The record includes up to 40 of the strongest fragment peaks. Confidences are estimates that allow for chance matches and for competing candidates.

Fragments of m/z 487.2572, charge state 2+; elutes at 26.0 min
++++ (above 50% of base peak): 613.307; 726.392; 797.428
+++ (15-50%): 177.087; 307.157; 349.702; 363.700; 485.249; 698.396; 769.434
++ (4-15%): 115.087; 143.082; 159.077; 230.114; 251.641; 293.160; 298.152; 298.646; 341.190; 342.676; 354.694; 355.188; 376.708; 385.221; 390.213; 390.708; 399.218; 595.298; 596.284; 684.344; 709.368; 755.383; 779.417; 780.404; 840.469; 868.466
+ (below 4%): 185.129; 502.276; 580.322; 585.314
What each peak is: 115.09 -> internal AA-CO, 143.08 -> internal AA, 159.08 -> y2-H2O, 177.09 -> y2, 185.13 -> internal LA, 230.11 -> y3-H2O, 298.15 -> b5-H2O++, 298.65 -> b5-NH3++, 307.16 -> b5++, 354.69 -> b6-H2O++, 355.19 -> b6-NH3++, 363.70 -> b6++, 390.21 -> b7-H2O++, 390.71 -> b7-NH3++, 399.22 -> b7++, 485.25 -> b4, 585.31 -> a5, 595.30 -> b5-H2O, 596.28 -> b5-NH3, 613.31 -> b5, 698.40 -> a6, 709.37 -> b6-NH3, 726.39 -> b6, 769.43 -> a7, 779.42 -> b7-H2O, 780.40 -> b7-NH3, 797.43 -> b7, 840.47 -> a8, 868.47 -> b8
Best hit: QRAEQLAAS
Posterior probability: 0.99
Modified residues: none
Error: +1.0 ppm
Bonds covered: 5 of 8
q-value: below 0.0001
Source protein: Conserved protein TB18.5 (TB18.5, L7N657)
Location: 153-161
Measured neutral mass: 972.500 Da
Order not fixed by the main ion series: Q1-E4

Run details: Taxonomy: Mycobacterium tuberculosis H37Rv. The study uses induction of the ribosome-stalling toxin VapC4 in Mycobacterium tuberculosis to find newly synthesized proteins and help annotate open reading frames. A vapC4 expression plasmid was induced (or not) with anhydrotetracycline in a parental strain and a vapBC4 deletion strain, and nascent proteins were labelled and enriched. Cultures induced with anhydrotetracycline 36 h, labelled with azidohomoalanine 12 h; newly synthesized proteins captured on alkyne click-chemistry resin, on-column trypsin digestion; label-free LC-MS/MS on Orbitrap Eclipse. Enzymatic digestion was performed using trypsin. The instrument used was Orbitrap Eclipse.